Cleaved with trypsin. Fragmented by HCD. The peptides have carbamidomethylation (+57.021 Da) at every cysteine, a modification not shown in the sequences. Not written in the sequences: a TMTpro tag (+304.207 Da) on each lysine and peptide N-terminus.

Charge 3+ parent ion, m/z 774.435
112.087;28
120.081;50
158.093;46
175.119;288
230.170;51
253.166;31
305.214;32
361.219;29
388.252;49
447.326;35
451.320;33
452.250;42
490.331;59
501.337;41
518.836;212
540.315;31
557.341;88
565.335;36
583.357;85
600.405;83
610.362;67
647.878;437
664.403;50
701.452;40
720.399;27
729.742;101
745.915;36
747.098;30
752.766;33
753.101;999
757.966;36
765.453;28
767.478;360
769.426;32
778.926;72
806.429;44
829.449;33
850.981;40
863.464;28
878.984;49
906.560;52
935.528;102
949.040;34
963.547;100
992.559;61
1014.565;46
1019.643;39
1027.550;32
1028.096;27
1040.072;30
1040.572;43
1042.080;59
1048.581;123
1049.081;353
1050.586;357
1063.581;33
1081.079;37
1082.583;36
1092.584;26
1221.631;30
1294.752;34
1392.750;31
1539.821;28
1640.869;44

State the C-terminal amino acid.
R, that is, arginine.

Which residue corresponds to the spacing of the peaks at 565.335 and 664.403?
The residue matching the gap of 99.068 is valine (V), residue mass 99.068.

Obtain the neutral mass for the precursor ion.
Result 2320.283 Da; calc: (m/z − 1.00728) × 3.

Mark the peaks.
175.12 y1 +R
361.22 y3 +SV
557.34 y5 +PV
767.48 y7 +PL
518.84 y9 2+ +LR
583.36 y10 2+ +E
1294.75 y11 +E
647.88 y11 2+
778.93 y13 2+ +FD
829.45 y14 2+ +T
878.98 y15 2+ +V
935.53 y16 2+ +L
452.25 b1 +M[Oxidation]
565.34 b2 +L
664.40 b3 +V
765.45 b4 +T
1027.55 b6 +FD
158.09 y1-NH3
540.32 y5-NH3
906.56 y8-NH3
1019.64 y9-NH3
1392.75 y12-NH3
1539.82 y13-NH3
1640.87 y14-NH3
501.34 b2-CH4SO
600.41 b3-CH4SO
701.45 b4-CH4SO
963.55 b6-CH4SO
1092.58 b7-CH4SO
1221.63 b8-CH4SO
753.10 parent-CH4SO 3+
112.09 Imm-R-NH3
120.08 Imm-F
305.21 intact tag

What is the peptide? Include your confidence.
M[Oxidation]LVTFDEELRPLPVSVR
Estimated confidence: very high

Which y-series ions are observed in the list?
y1, y3, y5, y7, y9, y10, y11, y13, y14, y15 and y16.

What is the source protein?
26S proteasome non-ATPase regulatory subunit 2 (PSMD2, Q13200, Homo sapiens), residues 829 to 845.